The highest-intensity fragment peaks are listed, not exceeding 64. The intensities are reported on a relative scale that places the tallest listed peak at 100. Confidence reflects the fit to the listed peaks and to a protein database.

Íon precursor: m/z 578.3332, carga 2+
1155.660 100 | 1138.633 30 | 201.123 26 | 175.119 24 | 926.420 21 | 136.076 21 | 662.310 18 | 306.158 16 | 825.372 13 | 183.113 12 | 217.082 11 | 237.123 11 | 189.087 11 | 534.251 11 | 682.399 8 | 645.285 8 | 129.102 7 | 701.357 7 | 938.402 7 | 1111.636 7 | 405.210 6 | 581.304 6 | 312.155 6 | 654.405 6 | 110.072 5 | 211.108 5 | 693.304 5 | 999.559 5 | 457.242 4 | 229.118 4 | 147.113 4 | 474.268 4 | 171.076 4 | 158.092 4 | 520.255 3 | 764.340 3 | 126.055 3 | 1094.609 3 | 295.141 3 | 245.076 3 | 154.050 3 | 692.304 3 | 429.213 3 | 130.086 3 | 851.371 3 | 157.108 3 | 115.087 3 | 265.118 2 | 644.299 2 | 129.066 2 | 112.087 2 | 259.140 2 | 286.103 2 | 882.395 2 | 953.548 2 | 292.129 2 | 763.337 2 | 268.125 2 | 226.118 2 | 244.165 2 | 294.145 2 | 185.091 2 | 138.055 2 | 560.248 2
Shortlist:
1. RGGGQIIPTTR 70%
Observed mass: 1154.652 Da
Ion assignments: 112.087 = immonium R-NH3; 157.108 = y1-H2O; 158.092 = y1-NH3; 175.119 = y1; 259.140 = y2-NH3; 457.242 = y4-NH3; 474.268 = y4; 654.405 = a7; 682.399 = b7; 999.559 = y10; 1155.660 = precursor

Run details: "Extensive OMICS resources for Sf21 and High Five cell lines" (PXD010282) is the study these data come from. Species listed for the study: Spodoptera frugiperda and Trichoplusia ni. Sample conditions: strain: Sf21; material: cells; extract: tryptic peptides, high pH reversed-phase prefractionated; method: MaxQuant Andromeda peak list, HCD FTMS. Digestion enzyme: trypsin. Charge deconvolution was applied to those fragments whose charge was readable.